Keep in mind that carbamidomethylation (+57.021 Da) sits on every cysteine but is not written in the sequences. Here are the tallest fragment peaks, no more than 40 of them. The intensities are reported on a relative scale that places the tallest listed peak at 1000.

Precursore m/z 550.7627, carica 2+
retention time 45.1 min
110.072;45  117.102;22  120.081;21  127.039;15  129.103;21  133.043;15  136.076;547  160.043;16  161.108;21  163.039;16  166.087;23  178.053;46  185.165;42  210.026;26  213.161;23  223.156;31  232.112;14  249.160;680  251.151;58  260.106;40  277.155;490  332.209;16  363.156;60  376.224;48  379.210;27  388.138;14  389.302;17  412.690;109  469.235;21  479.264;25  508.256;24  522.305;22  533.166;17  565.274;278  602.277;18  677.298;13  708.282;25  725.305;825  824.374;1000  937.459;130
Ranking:
* YLVCGERGF [0.99]
Mods: only the fixed ones; Chemical formula: C49H73N13O14S; Bond coverage: 7 of 8
Ions assigned: 120.081 = Imm-F; 133.043 = Imm-C(cam); 136.076 = Imm-Y; 166.087 = y1; 185.165 = int LV-CO; 213.161 = int LV; 232.112 = int VC-CO; 249.160 = a2; 260.106 = int VC; 277.155 = b2; 363.156 = y6 2+; 376.224 = b3; 379.210 = y3; 412.690 = y7 2+; 469.235 = y8 2+; 508.256 = y4; 565.274 = y5; 708.282 = y6-NH3; 725.305 = y6; 824.374 = y7; 937.459 = y8

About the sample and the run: The sample is from Homo sapiens. Experimental condition: genotype: CPE knockout. No protease was added before measurement. Instrument for these spectra: Orbitrap Exploris 480.